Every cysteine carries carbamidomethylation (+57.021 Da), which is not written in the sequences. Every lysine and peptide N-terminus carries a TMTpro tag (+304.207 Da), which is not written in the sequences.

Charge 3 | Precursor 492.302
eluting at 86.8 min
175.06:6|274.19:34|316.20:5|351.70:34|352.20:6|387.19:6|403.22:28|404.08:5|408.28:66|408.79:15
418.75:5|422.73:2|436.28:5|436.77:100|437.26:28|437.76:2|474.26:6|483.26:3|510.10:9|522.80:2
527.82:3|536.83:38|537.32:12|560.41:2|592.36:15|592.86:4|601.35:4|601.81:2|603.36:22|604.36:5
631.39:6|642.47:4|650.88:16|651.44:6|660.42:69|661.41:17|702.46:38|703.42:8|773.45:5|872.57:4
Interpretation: AIAAALGLSEVR, probability 99%
Calculated monoisotopic mass: 1473.8840 Da; Share of listed intensity explained: 82%; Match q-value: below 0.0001; Source protein: Arginine deiminase (arcA, A0A291QI64); Precursor neutral mass: 1473.884 Da; Residues whose order the peaks leave open: A1-A3, L8-S9
Fragment annotation: [(436.77, "b7++"), (660.42, "y6"), (408.28, "b6++"), (702.46, "b5"), (536.83, "b9++"), (351.70, "b5++"), (274.19, "y2"), (403.22, "y3"), (603.36, "y5"), (661.41, "y6 iso1"), (650.88, "b11++"), (592.36, "b10-H2O++"), (703.42, "b5 iso1"), (631.39, "b4"), (387.19, "y7++"), (175.06, "y1"), (404.08, "y3 iso1"), (604.36, "y5 iso1"), (773.45, "y7"), (872.57, "b7"), (601.35, "b10++"), (527.82, "b9-H2O++"), (560.41, "b3"), (422.73, "y8++")]

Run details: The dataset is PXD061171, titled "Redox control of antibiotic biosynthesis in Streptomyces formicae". This one is from Streptomyces formicae. Experimental condition: material: whole-cell biomass; medium: SFM agar; time: 5 days growth. Digestion: trypsin. Instrument: Orbitrap Eclipse; fragmentation: CID. Fragment masses are of low resolution, good to about 0.5 m/z.